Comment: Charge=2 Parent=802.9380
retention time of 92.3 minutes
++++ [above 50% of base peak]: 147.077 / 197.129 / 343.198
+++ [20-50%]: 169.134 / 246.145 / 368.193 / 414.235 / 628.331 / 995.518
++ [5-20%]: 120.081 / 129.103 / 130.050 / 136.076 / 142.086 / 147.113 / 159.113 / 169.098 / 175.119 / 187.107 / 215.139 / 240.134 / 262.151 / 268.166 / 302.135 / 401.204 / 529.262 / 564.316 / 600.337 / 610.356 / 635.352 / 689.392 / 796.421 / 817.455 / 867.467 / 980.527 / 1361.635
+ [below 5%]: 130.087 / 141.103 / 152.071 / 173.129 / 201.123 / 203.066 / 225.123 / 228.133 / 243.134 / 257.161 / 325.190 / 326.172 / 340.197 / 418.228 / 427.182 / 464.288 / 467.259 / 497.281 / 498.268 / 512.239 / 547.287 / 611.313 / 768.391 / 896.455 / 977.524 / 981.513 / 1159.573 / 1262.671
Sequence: K(cm)DVQVPAAQPVAPVQ (more likely than not)
Precursor neutral mass: 1603.861 Da
Interpreted peaks: {"343.198": "y3", "147.077": "y1", "197.129": "internal VP", "169.134": "internal VP-CO", "628.331": "b5", "414.235": "y4", "368.193": "internal PAAQ", "995.518": "b9", "246.145": "y2", "268.166": "internal VPA", "529.262": "b4", "169.098": "internal PA", "610.356": "y6", "130.050": "y1-NH3", "600.337": "a5", "564.316": "internal PAAQPV", "159.113": "a1", "401.204": "b3", "796.421": "b7", "240.134": "internal PAA", "302.135": "b2", "141.103": "internal PA-CO", "228.133": "y2-H2O", "325.190": "y3-H2O", "498.268": "b9^2+", "326.172": "y3-NH3", "512.239": "b4-NH3", "1262.671": "b12", "464.288": "internal PVAPV"}

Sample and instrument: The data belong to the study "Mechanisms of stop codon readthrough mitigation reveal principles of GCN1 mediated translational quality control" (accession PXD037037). Species in the dataset: Caenorhabditis elegans and Homo sapiens. Proteins were subjected to digestion with trypsin. Acquisition: HCD on Q Exactive HF.